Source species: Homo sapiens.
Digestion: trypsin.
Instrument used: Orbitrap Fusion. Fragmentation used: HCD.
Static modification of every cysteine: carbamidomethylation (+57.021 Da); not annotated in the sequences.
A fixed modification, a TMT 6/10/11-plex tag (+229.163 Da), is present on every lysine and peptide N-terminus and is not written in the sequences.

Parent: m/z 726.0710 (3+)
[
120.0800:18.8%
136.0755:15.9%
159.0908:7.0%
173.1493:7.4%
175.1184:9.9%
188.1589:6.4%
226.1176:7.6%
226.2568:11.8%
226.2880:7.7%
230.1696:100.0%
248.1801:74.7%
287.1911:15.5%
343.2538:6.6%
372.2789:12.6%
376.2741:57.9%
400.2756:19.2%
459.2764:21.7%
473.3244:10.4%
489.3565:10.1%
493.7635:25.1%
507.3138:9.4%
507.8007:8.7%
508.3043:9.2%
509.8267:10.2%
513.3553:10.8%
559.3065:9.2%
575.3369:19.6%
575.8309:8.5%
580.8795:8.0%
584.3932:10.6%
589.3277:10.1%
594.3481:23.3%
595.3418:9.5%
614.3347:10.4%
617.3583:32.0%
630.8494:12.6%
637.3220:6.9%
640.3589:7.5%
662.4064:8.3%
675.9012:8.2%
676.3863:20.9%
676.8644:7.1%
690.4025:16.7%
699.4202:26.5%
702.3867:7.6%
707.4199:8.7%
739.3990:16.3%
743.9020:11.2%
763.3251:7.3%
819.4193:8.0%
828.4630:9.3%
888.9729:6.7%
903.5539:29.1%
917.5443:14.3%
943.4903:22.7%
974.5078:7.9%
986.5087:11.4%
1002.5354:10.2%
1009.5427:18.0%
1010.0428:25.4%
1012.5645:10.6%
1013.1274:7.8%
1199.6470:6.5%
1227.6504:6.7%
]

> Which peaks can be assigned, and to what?
y1 +K at 376.27; y2 +L at 489.36; y3 +W(+31.99) at 707.42; y5 +PV at 903.55; y8++ +SSR at 617.36; y10++ +ED at 739.40; y13++ +LAD at 888.97; b1 +G at 287.19; b2 +I at 400.28; b3 +L at 513.36; b4 +A at 584.39; b5 +D at 699.42; b6 +E at 828.46; b7 +D at 943.49; b10++ +SSR at 637.32; y3-NH3 at 690.40; a2 at 372.28; Imm-W at 159.09; tag ion at 230.17

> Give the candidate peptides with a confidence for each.
GILADEDSSRPVW(+31.99)LK (0.90)

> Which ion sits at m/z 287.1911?
Ion: b1. m/z: 287.1911. Corresponds to the first residue (G), charge 1+.

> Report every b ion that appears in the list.
b1, b2, b3, b4, b5, b6, b7 and b10.

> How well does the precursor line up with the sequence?
Referenced to the computed m/z of 726.0720, the error is -1.4 ppm.